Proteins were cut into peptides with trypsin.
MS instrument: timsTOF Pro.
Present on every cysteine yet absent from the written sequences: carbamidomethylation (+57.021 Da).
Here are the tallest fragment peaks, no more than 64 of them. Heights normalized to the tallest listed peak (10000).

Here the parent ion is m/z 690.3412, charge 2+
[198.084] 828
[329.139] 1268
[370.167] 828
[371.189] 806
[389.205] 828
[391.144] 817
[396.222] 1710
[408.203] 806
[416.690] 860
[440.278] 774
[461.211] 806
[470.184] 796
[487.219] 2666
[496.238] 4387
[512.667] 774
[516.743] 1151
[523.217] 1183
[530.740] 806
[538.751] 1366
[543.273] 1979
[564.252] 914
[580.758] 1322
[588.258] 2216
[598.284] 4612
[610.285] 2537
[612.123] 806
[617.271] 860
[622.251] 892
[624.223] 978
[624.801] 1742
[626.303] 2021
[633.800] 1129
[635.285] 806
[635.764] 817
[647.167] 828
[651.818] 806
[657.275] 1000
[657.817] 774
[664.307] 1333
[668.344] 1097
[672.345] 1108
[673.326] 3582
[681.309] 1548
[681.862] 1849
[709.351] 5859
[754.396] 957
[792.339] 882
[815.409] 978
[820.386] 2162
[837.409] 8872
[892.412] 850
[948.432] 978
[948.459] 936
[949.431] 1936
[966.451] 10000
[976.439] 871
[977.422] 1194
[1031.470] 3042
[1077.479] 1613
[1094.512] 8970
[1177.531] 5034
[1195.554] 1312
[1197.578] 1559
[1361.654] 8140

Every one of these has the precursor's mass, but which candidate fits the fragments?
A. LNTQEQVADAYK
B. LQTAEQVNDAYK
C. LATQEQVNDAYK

Candidate C. How many b and y ions match? 2 for A, 7 for B and 10 for C.

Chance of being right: 0.99
Ion assignments: y8 966.451; y9 1094.512; y7 837.409; y6 709.351; y10-H2O 1177.531; y10 2+ 598.284; y4 496.238; y5 610.285; y7-NH3 820.386; b5 543.273; y8-NH3 949.431; y11-H2O 2+ 624.801; b4-H2O 396.222; y9-NH3 1077.479; y9-H2O 2+ 538.751; y10 1195.554; y11 2+ 633.800; y8-H2O 948.432